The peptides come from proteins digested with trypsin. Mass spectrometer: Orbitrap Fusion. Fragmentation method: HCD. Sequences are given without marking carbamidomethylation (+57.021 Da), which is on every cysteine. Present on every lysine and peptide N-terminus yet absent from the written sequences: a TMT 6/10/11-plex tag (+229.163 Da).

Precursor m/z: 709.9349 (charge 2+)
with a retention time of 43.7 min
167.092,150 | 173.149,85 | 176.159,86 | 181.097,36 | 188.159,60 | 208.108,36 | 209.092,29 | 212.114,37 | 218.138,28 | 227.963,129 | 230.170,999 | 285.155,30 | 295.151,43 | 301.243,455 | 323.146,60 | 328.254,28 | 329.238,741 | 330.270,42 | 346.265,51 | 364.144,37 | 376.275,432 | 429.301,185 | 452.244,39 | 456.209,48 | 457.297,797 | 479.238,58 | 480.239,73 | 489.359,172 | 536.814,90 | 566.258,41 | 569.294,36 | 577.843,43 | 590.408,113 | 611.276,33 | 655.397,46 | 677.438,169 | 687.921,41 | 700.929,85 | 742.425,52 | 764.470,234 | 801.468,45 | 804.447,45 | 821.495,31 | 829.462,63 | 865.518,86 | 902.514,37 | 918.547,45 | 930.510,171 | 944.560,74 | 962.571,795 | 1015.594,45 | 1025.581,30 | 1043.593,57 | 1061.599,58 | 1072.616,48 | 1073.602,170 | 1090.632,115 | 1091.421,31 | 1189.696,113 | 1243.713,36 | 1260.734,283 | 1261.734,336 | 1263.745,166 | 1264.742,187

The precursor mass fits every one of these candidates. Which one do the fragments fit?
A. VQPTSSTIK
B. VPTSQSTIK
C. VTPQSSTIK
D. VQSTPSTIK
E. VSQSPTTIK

A fits best. Matches among the b and y ions: 15 for A, 10 for B, 12 for C, 12 for D and 8 for E.

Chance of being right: 0.99
Annotated peaks: 230.170 = tag ion, 301.243 = a(1), 329.238 = b(1), 376.275 = y(1), 429.301 = a(2), 457.297 = b(2), 489.359 = y(2), 536.814 = y(8)-H2O++, 590.408 = y(3), 655.397 = b(4), 677.438 = y(4), 700.929 = precursor-H2O++, 742.425 = b(5), 764.470 = y(5), 801.468 = a(6), 829.462 = b(6), 865.518 = y(6), 902.514 = a(7), 930.510 = b(7), 944.560 = y(7)-H2O, 962.571 = y(7), 1015.594 = a(8), 1025.581 = b(8)-H2O, 1043.593 = b(8), 1072.616 = y(8)-H2O, 1073.602 = y(8)-NH3, 1090.632 = y(8)